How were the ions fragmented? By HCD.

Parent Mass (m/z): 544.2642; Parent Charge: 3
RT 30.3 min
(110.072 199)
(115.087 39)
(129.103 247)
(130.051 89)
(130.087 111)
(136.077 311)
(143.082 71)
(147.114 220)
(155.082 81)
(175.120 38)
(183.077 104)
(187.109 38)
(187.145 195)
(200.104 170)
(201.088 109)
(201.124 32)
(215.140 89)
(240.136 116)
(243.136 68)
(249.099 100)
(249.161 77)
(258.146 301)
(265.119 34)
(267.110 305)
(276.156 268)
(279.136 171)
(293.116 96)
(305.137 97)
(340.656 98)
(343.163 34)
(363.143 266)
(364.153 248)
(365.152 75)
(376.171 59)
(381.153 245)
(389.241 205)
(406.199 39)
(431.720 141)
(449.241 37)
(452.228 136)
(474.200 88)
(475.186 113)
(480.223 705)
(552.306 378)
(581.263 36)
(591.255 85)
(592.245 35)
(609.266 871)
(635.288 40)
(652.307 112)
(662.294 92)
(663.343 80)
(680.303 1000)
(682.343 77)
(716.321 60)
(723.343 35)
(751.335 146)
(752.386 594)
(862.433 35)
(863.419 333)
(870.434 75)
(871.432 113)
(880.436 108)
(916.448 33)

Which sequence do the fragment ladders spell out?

The precursor ion at m/z 544.2642 carries charge 3+, so its neutral mass is 1629.771 Da.

In the y series, reading runs from the C-terminus and begins at water plus a proton (19.018):
y1 147.114: +128.096 = K
y2 276.156: +129.042 = E
y3 389.241: +113.085 = L/I
y4 552.306: +163.065 = Y
y6 752.386: +200.080 = maybe A + E; order not shown
From the last y ion to the intact peptide (MH+): 878.39 = a gap that this step does not resolve

b series from the N-terminal end, starting value H+ (1.007):
b2 267.110: +266.103 = maybe E + H; order not shown
b3 381.153: +114.043 = N
b4 480.223: +99.070 = V
b5 609.266: +129.043 = E
b6 680.303: +71.037 = A
b7 751.335: +71.032 = A

b 751.335 plus y 752.386 differs from the neutral mass plus two protons by 128.06 = Q

Sequence with mass gaps: {266.103}NVEAAQ{200.080}YLEK. Any L could be I.

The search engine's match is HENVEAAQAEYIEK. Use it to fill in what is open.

HE accounts for the 266.103 gap (calc. 266.102).
AE accounts for the 200.080 gap (calc. 200.080).
Whole peptide: calculated 1629.763 Da, measured 1629.771.

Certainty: secure
What each peak is: 110.072 -> immonium H, 115.087 -> internal AA-CO, 129.103 -> y(1)-H2O, 130.087 -> y(1)-NH3, 136.077 -> immonium Y, 143.082 -> internal AA, 147.114 -> y(1), 183.077 -> internal EA-H2O, 200.104 -> internal AQ, 201.088 -> internal EA, 215.140 -> internal IE-CO, 243.136 -> internal IE, 249.099 -> b(2)-H2O, 258.146 -> y(2)-H2O, 265.119 -> internal EY-CO, 267.110 -> b(2), 276.156 -> y(2), 293.116 -> internal EY, 305.137 -> b(5)^2, 340.656 -> b(6)^2, 343.163 -> internal ENV, 363.143 -> b(3)-H2O, 364.153 -> internal AEY, 376.171 -> b(7)^2, 381.153 -> b(3), 389.241 -> y(3), 406.199 -> internal EYI, 431.720 -> y(7)-H2O^2, 452.228 -> a(4), 480.223 -> b(4), 552.306 -> y(4), 591.255 -> b(5)-H2O, 609.266 -> b(5), 652.307 -> a(6), 662.294 -> b(6)-H2O, 663.343 -> y(5)-H2O, 680.303 -> b(6), 723.343 -> a(7), 751.335 -> b(7), 752.386 -> y(6), 862.433 -> y(7)-H2O, 863.419 -> y(7)-NH3